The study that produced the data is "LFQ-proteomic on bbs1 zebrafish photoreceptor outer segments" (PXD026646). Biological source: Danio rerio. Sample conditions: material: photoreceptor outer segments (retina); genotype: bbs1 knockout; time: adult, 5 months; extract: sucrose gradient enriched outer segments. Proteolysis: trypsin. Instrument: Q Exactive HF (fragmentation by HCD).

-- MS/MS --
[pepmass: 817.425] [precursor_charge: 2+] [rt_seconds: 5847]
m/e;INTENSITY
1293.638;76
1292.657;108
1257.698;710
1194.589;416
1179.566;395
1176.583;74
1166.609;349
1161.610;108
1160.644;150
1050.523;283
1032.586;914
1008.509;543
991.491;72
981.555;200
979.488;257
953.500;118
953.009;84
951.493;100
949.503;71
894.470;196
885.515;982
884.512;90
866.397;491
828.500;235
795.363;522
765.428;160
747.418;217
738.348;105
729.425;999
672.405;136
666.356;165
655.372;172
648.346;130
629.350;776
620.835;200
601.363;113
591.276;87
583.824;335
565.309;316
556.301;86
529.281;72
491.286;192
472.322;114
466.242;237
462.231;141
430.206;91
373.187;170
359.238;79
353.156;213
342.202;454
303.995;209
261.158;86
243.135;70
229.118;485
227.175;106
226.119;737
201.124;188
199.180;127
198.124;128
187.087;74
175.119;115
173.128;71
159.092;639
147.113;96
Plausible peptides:
  VELIEALAGFESNNK - 0.99
Molecular formula: C72H116N18O25
Calculated monoisotopic mass: 1632.8359 Da
Matched intensity: 24%
Backbone bonds with an ion: 12 of 14
Fragment matches:
- y1, 147.113
- a2, 201.124
- b2, 229.118
- y2, 261.158
- b3, 342.202
- y4, 462.231
- y5, 591.276
- b6, 655.372
- y6, 738.348
- y7, 795.363
- y8, 866.397
- y9, 979.488
- y10, 1050.523
- y11, 1179.566
- y12, 1292.657
Likely also present: TNHLVTVEGGWPQFGVGAEILAR/3 at m/z 817.77, with y1 175.119, b3 353.156, y3 359.238, b4 466.242, y4 472.322, b5 565.309, y5 601.363, b6 666.356, y6 672.405, y7 729.425, b7 765.428, y8 828.500, y9 885.515, b8 894.470, b9 951.493, b10 1008.509, y10 1032.586, y11 1160.644, b11 1194.589, y12 1257.698